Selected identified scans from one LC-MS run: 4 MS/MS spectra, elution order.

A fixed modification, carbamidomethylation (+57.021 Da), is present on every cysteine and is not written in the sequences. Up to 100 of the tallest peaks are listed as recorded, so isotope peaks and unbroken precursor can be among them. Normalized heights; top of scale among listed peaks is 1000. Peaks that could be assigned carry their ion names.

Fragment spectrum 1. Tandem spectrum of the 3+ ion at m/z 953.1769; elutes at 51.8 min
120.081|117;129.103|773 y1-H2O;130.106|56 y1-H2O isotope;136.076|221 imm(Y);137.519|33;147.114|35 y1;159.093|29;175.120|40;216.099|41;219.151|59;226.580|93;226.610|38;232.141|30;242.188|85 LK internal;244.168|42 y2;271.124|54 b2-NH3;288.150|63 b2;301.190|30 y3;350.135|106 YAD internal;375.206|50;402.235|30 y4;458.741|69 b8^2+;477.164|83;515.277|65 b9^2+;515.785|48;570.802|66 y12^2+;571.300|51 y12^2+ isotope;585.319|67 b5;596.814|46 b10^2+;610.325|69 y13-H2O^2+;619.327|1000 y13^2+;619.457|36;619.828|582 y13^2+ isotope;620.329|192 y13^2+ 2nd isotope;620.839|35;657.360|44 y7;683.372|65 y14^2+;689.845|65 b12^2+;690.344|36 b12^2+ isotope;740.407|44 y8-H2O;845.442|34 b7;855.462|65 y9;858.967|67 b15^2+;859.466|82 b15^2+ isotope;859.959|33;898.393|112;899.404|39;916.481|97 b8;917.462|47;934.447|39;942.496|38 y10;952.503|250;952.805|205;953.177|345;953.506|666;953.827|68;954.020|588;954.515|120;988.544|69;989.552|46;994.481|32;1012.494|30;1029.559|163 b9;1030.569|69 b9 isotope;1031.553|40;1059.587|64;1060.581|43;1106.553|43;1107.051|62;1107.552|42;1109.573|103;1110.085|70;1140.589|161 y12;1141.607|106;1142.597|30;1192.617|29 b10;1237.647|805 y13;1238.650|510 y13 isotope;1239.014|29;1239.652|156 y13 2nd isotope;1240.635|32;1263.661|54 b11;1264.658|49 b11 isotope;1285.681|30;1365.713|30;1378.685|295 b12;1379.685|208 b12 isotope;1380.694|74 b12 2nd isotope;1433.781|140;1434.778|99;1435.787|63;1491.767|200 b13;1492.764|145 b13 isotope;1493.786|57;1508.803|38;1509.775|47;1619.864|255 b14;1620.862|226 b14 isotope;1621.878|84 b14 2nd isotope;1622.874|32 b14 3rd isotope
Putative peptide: MRPLSPYAIYADLKPPTSPTPASTGPK with an M+1 precursor
Estimated probability: 99%
Other contenders: nothing close
Chemical formula: C130H206N32O38S | Matched intensity: 63% | Order not fixed by the main ion series: M1-R2, P3-S5, P6-Y7, P16-T17, P19-T20, P21-S23

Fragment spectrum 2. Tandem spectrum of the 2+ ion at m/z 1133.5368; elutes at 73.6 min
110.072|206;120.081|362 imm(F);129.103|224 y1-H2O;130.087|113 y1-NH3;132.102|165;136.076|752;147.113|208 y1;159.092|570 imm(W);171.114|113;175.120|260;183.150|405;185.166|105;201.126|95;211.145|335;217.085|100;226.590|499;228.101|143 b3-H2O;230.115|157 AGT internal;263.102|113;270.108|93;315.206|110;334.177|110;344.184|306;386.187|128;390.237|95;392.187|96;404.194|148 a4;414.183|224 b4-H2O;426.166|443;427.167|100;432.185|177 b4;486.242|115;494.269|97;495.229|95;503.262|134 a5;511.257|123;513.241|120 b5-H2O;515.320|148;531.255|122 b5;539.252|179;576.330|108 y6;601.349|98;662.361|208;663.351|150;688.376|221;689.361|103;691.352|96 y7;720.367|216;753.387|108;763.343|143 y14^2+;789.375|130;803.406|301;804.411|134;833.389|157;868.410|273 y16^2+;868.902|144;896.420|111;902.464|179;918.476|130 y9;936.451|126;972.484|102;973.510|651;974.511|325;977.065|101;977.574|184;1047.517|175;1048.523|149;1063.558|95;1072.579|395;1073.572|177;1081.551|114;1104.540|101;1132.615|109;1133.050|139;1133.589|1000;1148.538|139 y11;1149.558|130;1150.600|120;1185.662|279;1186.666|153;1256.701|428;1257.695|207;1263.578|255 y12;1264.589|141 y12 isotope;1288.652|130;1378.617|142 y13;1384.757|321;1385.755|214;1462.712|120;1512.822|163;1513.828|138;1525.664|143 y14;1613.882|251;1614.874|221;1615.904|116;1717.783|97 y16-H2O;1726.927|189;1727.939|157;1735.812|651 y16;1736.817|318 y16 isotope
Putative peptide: GSTWVPIFDN(+0.98)DDNLDAGTLSK
Estimated probability: 99%
Other contenders: nothing close
Chemical formula: C99H148N24O37 | Error: +6.8 ppm | Matched intensity: 26% | Order not fixed by the main ion series: G1-W4, P6-I7, N13-L14, A16-S20

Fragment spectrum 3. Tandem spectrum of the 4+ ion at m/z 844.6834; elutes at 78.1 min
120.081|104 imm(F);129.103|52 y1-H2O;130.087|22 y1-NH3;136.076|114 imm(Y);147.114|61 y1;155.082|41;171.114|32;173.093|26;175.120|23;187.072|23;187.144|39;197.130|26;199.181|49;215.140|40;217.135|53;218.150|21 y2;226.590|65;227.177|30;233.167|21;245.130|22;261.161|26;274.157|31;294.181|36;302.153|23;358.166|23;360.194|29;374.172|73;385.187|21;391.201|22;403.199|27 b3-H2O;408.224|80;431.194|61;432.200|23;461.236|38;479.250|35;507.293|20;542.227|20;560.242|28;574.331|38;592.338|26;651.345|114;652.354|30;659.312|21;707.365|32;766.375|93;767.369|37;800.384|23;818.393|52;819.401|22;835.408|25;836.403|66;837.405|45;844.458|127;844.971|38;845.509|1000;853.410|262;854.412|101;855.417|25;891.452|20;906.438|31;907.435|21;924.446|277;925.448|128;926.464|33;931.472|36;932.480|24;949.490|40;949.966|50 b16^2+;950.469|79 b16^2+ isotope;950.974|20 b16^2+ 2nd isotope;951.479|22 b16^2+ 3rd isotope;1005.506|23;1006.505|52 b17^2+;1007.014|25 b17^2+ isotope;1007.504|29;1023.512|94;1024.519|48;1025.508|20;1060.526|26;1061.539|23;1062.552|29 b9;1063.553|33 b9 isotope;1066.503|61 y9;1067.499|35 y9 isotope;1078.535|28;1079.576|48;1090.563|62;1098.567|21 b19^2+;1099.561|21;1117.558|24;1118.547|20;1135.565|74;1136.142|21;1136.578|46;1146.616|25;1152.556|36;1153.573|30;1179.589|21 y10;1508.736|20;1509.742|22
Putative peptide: EKYEQALSIKPDFYEGLLALGQQQFEMAK with an M+1 precursor
Estimated probability: 90%
Other contenders: nothing close
Chemical formula: C154H236N36O47S | Matched intensity: 16% | Order not fixed by the main ion series: E1-I9, K10-G16, L18-A19, G21-M27

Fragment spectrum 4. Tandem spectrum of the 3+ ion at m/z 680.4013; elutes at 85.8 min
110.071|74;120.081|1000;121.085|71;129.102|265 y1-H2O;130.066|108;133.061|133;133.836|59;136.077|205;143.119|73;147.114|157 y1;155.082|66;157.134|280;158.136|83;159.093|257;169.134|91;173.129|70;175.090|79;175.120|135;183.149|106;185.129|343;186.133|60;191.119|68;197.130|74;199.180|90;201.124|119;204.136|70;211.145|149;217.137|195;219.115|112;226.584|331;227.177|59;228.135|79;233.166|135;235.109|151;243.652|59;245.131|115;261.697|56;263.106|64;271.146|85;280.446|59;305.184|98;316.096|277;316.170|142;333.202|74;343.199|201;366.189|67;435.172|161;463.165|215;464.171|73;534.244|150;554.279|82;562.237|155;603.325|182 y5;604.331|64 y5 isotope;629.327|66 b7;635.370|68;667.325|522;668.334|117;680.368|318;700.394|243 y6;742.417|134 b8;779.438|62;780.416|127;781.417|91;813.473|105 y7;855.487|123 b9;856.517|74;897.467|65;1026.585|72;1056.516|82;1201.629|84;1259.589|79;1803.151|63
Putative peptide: SKGADAVLLIASVLPDLDIK with an M+1 precursor
Estimated probability: 90%
Other contenders: nothing close
Chemical formula: C92H160N22O29 | Matched intensity: 13% | Order not fixed by the main ion series: S1-V7, I10-V13, D16-I19

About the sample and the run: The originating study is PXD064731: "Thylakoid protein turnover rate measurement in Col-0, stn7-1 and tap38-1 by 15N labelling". Organism: Arabidopsis thaliana. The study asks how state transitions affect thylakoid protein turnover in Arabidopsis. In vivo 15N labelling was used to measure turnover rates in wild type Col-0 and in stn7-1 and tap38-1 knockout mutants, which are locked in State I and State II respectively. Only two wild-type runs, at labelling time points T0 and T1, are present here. Sample conditions: strain: Col-0; genotype: wild type; treatment: 15N metabolic labelling. Protease for the digest: trypsin. The instrument in this experiment was Orbitrap Exploris 240; ions were fragmented by HCD.